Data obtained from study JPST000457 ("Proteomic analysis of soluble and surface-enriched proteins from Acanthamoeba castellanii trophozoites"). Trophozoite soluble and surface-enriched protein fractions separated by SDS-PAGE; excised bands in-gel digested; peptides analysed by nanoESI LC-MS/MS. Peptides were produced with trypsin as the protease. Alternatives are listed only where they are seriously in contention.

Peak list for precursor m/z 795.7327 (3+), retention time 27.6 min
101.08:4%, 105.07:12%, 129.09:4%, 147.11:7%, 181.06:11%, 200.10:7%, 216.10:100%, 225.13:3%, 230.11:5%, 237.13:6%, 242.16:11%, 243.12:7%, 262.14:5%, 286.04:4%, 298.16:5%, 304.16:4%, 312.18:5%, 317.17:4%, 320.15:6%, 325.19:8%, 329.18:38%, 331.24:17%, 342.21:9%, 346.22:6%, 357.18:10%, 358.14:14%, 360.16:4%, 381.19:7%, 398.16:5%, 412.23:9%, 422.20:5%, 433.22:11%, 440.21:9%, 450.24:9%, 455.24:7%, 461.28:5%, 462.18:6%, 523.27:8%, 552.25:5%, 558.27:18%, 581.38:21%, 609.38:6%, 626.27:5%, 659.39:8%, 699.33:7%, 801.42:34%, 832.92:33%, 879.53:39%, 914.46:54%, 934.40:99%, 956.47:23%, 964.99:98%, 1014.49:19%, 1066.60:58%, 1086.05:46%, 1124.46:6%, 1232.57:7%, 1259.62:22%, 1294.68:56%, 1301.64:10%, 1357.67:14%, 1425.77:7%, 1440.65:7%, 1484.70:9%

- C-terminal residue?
  The residue is lysine (K).

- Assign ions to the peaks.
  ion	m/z
y1	147.11
y3	331.24
y5	581.38
y8	879.53
y12	1294.68
y15²⁺	832.92
y16²⁺	914.46
y17²⁺	964.99
b2	216.10
b3	329.18
y17-NH3²⁺	956.47
b4-NH3	440.21
internal-QT	230.11
internal-QND	358.14

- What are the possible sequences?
  #1 SQIQTYLEQNDGEGLQHLALK (confidence 0.99)

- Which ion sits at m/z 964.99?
  m/z 964.99 = y17²⁺; the last 17 residues (TYLEQNDGEGLQHLALK), charge 2+.

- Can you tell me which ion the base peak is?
  What appears at m/z 216.10 is b2, namely the first 2 residues (SQ), charge 1+.

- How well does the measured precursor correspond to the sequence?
  m/z calculated: 795.7397. Resulting error: -8.8 ppm.